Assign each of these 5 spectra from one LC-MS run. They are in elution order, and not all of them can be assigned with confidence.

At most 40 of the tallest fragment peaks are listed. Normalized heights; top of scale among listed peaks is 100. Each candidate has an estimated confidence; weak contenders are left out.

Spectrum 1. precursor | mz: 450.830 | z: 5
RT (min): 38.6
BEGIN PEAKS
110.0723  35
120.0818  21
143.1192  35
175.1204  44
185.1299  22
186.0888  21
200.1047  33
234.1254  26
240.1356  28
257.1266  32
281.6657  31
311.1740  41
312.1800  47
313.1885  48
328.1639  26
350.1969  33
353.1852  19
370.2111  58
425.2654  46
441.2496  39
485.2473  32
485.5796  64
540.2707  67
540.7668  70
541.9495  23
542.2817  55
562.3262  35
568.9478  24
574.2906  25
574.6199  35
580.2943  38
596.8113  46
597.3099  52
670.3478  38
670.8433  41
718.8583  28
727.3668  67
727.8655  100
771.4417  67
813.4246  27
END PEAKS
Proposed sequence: IAQGAAN(deam)GINFLHENHHIHR
Confidence in the match: 70%
Also possible: IAQGAANGIN(deam)FLHENHHIHR (15%)
Taxon: Homo sapiens
Labelled peaks, assuming the first:
727.87 → y11 2+ 13C
727.37 → y11 2+
540.27 → y8 2+
370.21 → b4
597.31 → y9 2+ 13C
313.19 → b3
312.18 → y2
596.81 → y9 2+
425.27 → y3
175.12 → y1
670.84 → y10 2+ 13C
441.25 → b5
670.35 → y10 2+
580.29 → y14 3+
110.07 → imm. H
562.33 → y4
200.10 → internal-AQ
350.20 → y5 2+
257.13 → internal-AQG
485.25 → y11 3+
281.67 → y4 2+
718.86 → y11-NH3 2+
813.42 → y6
328.16 → internal-AQGA
541.95 → y13 3+
185.13 → b2
186.09 → internal-QG
120.08 → imm. F
353.19 → b4-NH3

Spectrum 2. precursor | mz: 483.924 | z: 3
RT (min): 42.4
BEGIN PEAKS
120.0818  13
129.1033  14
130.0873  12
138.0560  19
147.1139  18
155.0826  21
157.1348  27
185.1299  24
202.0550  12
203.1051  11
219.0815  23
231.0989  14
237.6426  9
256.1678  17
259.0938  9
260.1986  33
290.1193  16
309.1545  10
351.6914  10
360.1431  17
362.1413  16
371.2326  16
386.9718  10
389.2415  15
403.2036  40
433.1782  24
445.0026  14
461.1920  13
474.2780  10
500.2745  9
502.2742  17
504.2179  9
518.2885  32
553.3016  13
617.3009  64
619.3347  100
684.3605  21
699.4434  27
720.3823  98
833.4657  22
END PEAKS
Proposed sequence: LAAM(ox)VDITTEELK
Confidence in the match: 99%
Molecular formula: C62H108N14O23S
Explained intensity: 82%
Taxon: Homo sapiens
Labelled peaks:
619.33 → y5
720.38 → y6
617.30 → b6
403.20 → b4
260.20 → y2
518.29 → y4
157.13 → a2
185.13 → b2
433.18 → internal-AM(ox)VD
219.08 → internal-AM(ox)
833.47 → y7
147.11 → y1
360.14 → internal-TEE
256.17 → b3
502.27 → b5
290.12 → internal-AAM(ox)
371.23 → y3-H2O
362.14 → internal-M(ox)VD
389.24 → y3
231.10 → internal-TE
129.10 → y1-H2O
553.30 → b6-CH4SO
461.19 → internal-TTEE
130.09 → y1-NH3
203.11 → internal-TT
351.69 → y6-H2O 2+
474.28 → a5
500.27 → y4-H2O
259.09 → internal-EE

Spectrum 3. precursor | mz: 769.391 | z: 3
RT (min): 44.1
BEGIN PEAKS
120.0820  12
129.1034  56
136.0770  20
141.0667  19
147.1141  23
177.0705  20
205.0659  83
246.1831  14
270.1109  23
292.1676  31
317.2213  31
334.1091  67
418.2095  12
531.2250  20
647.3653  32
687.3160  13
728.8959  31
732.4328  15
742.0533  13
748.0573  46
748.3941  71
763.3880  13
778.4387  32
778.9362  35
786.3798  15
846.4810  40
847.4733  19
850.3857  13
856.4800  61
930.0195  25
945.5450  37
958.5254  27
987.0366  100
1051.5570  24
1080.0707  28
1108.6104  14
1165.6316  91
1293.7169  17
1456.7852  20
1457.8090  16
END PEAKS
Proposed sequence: M(ox)GEGGFGVVYKGYVNNTTVAVK
Confidence in the match: 99%
Molecular formula: C103H160N26O32S
Explained intensity: 97%
Taxon: Homo sapiens
Labelled peaks:
987.04 → y19 2+
1165.63 → y11
205.07 → b2
748.39 → precursor-CH4SO 3+ 13C
334.11 → b3
856.48 → y16 2+
129.10 → y1-H2O
748.06 → precursor-CH4SO 3+
846.48 → y8
945.55 → y9
778.94 → y14 2+ 13C
778.44 → y14 2+
647.37 → y12 2+
728.90 → y13 2+
292.17 → internal-YK
317.22 → y3
1080.07 → y21 2+
958.53 → y18 2+
930.02 → y17 2+
1051.56 → y20 2+
147.11 → y1
270.11 → b3-CH4SO
177.07 → a2
136.08 → imm. Y
531.23 → b6-CH4SO
1456.79 → y13
847.47 → y16-H2O 2+
141.07 → b2-CH4SO
1293.72 → y12
732.43 → y7
786.38 → b9-CH4SO
246.18 → y2
1108.61 → y10
687.32 → b8-CH4SO
763.39 → precursor-H2O 3+
850.39 → b9
120.08 → imm. F

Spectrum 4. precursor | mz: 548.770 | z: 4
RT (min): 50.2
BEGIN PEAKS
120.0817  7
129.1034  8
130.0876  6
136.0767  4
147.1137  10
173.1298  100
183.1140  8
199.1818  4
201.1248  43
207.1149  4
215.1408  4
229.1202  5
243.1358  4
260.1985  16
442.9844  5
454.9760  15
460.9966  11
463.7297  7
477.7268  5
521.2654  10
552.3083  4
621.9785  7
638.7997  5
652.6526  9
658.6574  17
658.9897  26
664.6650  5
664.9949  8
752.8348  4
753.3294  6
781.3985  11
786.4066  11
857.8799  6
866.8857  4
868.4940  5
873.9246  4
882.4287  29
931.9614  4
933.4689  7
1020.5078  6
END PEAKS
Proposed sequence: SLEVSDTRFHSFSFYELK
Confidence in the match: 90%
Molecular formula: C101H146N24O31
Explained intensity: 69%
Taxon: Homo sapiens
Labelled peaks:
173.13 → a2
201.12 → b2
882.43 → y14 2+
260.20 → y2
786.41 → y6
781.40 → y12 2+
521.27 → y12 3+
147.11 → y1
183.11 → b2-H2O
129.10 → y1-H2O
664.99 → y16 3+ 13C
120.08 → imm. F
933.47 → y7
1020.51 → y8
130.09 → y1-NH3
664.67 → y16 3+
229.12 → internal-EV
552.31 → y4
136.08 → imm. Y
243.14 → internal-LE
873.92 → y14-NH3 2+
931.96 → y15 2+
215.14 → internal-LE-CO

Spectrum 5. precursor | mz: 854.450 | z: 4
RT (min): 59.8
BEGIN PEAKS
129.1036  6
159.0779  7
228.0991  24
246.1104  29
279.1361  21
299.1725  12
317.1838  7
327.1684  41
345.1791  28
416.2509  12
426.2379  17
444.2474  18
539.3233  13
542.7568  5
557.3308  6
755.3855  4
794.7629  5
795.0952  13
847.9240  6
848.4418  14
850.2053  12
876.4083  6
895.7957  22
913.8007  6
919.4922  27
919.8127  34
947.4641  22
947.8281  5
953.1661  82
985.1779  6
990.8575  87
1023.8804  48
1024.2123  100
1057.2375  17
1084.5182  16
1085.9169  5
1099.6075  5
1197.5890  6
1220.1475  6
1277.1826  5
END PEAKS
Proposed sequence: TGSVVLTASTDLRGYVVGQALQLHADVENQSGK picked at isotope +1
Confidence in the match: 90%
Molecular formula: C146H241N43O51
Explained intensity: 82%
Taxon: Homo sapiens
Labelled peaks:
1024.21 → y29 3+ 13C
990.86 → y28 3+
953.17 → y27 3+
1023.88 → y29 3+
327.17 → b4-H2O
246.11 → b3
345.18 → b4
919.49 → y26 3+
228.10 → b3-H2O
895.80 → y25 3+
947.46 → y9
444.25 → b5
426.24 → b5-H2O
1084.52 → y10
539.32 → b6-H2O
795.10 → y22 3+ 13C
416.25 → a5
317.18 → a4
159.08 → b2
557.33 → b6
847.92 → y16 2+
876.41 → y8
1197.59 → y11
129.10 → y1-H2O
1085.92 → y31 3+
542.76 → y10 2+
794.76 → y22 3+
755.39 → y14 2+

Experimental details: Sample organism: Homo sapiens. The proteins underwent trypsin digestion. Fragmented by HCD.